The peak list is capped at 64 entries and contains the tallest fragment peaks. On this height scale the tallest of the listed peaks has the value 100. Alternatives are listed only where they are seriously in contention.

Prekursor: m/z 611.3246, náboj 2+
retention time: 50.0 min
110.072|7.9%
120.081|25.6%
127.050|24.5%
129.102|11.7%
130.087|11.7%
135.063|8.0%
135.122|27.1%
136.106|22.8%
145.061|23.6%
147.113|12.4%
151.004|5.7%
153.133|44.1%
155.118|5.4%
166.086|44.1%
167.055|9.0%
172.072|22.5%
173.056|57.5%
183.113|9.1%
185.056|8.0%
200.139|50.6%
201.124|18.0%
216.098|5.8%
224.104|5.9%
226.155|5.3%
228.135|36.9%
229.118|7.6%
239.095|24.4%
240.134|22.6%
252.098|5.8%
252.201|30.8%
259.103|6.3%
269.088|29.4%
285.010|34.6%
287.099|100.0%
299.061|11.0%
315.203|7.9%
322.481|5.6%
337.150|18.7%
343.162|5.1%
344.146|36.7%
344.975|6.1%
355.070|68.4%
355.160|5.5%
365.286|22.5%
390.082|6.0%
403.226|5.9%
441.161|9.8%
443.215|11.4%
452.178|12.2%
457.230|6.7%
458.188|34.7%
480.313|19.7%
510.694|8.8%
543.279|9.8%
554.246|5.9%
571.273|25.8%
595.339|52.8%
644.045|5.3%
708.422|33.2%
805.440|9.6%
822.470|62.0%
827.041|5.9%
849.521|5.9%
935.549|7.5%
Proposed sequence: DGNINIDDLVK[Label:13C(6)] (secure)
Mods: a heavy SILAC label on K11
Precursor error: +0.2 ppm
Bond coverage: 9 of 10
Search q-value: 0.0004
Stretches of unproven order: D1-G2
Peaks accounted for:
y1: 153.133
y2: 252.201
y3: 365.286
y4: 480.313
y5: 595.339
y6: 708.422
y7: 822.470
y8: 935.549
b2: 173.056
b3: 287.099
y1-H2O: 135.122
y1-NH3: 136.106
y7-NH3: 805.440
y7-NH3^2+: 403.226
b3-H2O: 269.088
a2: 145.061
a3: 259.103
internal-GN: 172.072
internal-NI-CO: 200.139
internal-ID-CO: 201.124
internal-NI: 228.135
internal-ID: 229.118
internal-NID: 343.162
internal-IDD: 344.146
internal-DDLV: 443.215
internal-IDDL: 457.230
internal-NIDD: 458.188

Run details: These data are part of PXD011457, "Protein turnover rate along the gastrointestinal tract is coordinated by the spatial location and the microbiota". Derived from Mus musculus. Sample details: treatment: germ-free. Protease used: trypsin. Fragmented using HCD.